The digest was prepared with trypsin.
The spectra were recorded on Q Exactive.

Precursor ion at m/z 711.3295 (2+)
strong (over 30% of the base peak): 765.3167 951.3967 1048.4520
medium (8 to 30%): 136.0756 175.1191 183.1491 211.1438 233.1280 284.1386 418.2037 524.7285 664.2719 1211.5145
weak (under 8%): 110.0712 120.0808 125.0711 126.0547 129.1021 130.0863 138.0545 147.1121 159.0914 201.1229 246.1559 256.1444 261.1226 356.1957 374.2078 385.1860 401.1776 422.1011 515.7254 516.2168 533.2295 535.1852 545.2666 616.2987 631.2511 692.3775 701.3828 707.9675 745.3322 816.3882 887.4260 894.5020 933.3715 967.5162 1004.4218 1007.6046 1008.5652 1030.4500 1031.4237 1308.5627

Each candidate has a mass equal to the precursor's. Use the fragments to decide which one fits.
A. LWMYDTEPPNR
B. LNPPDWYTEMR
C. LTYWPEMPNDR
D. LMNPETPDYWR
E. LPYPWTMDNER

The answer is LPYPWTMDNER, option E.

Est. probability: 99%
Marked peaks:
m/z 136.0756: imm. Y
m/z 159.0914: imm. W
m/z 175.1191: y1
m/z 183.1491: a2
m/z 211.1438: b2
m/z 233.1280: internal-PY-CO
m/z 256.1444: internal-PW-CO
m/z 261.1226: internal-PY
m/z 284.1386: internal-PW
m/z 356.1957: b3-H2O
m/z 374.2078: b3
m/z 385.1860: internal-PWT
m/z 401.1776: y3-NH3
m/z 418.2037: y3
m/z 515.7254: y8-H2O++
m/z 516.2168: y8-NH3++
m/z 524.7285: y8++
m/z 533.2295: y4
m/z 631.2511: internal-PWTMD
m/z 664.2719: y5
m/z 765.3167: y6
m/z 951.3967: y7
m/z 1030.4500: y8-H2O
m/z 1031.4237: y8-NH3
m/z 1048.4520: y8
m/z 1211.5145: y9
m/z 1308.5627: y10